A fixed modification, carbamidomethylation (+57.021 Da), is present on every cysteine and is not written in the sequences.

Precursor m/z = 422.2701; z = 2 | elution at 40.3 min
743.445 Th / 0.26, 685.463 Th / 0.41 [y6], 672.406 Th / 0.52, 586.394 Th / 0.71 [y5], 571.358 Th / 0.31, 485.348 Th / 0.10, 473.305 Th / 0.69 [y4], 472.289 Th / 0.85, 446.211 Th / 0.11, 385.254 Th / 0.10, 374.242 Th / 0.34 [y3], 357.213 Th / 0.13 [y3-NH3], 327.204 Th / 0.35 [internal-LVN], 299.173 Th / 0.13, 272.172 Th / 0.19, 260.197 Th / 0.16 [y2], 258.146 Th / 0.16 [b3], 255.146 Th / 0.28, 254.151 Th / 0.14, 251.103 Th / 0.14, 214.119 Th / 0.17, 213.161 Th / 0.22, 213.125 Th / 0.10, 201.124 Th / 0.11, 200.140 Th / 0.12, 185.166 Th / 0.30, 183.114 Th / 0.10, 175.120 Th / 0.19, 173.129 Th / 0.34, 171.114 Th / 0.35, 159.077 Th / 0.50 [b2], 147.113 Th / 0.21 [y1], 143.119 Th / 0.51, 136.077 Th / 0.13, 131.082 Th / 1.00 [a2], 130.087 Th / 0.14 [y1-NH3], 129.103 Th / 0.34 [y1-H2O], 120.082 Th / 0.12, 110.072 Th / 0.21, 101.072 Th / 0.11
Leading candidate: SAVLVNLK (0.99)
Molecular formula: C38H70N10O11
Error: +3.7 ppm
Intensity explained: 45%
Bonds covered: 6 of 7
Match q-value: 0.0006
Measured neutral mass: 842.526 Da
Order taken from the database: S1-A2
Probable co-eluting peptide: VATVSLPR, 2+, precursor 421.76. Ions: b2 171.114, y1 175.120, y2 272.172, y4 472.289, y5 571.358, y6 672.406, y7 743.445

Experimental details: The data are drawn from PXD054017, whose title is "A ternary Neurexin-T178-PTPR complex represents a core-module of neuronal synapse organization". Species listed for the study: Mus musculus and Rattus norvegicus. The digestion used trypsin. The method of fragmentation was HCD.